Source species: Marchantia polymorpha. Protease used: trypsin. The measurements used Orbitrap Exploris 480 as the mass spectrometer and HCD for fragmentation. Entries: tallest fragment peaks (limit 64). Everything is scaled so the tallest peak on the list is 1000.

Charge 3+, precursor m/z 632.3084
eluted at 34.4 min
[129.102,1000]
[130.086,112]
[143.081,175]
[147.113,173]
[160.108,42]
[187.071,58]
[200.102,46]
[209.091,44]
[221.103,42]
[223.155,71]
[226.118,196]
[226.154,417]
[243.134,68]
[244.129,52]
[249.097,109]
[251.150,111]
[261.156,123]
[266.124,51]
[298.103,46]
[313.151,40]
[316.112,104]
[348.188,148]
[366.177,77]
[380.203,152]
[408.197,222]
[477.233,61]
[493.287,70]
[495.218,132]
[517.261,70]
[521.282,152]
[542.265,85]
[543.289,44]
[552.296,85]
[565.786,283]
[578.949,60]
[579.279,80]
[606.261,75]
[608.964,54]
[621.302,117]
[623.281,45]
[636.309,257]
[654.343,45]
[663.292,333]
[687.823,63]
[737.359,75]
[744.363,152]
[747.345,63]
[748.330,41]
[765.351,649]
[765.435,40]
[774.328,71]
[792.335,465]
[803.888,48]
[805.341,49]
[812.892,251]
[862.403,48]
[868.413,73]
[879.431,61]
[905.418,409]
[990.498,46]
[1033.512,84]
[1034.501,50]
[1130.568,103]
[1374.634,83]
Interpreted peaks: 147.113 y1 | 261.156 y2 | 348.188 y3 | 477.233 y4 | 663.292 y6 | 792.335 y7 | 905.418 y8 | 1033.512 y9 | 517.261 y9^2 | 1130.568 y10 | 565.786 y10^2 | 1374.634 y12 | 687.823 y12^2 | 744.363 y13^2 | 812.892 y14^2 | 542.265 y14^3 | 143.081 b2 | 408.197 b4 | 521.282 b5 | 636.309 b6 | 765.351 b7 | 862.403 b8 | 990.498 b9 | 552.296 b10^2 | 129.102 y1-H2O | 130.086 y1-NH3 | 244.129 y2-NH3 | 774.328 y7-H2O | 621.302 y11-H2O^2 | 803.888 y14-H2O^2 | 868.413 y15-NH3^2 | 747.345 b7-H2O | 748.330 b7-NH3 | 543.289 b10-H2O^2 | 380.203 a4 | 493.287 a5 | 737.359 a7 | 187.071 internal-EG | 200.102 internal-AQ | 223.155 internal-HL-CO | 226.154 internal-PK | 243.134 internal-LE | 251.150 internal-HL | 266.124 internal-QH | 298.103 internal-EGE-H2O | 316.112 internal-EGE | 366.177 internal-HLD | 495.218 internal-HLDE | 654.343 internal-PKLEGE
Putative peptide: AAQHLDEPKLEGEESNK
Estimated confidence: confident
Theoretical neutral mass: 1893.9068 Da; Precursor error: -1.8 ppm; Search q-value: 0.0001; Measured neutral mass: 1893.903 Da; Order taken from the database: G12-E13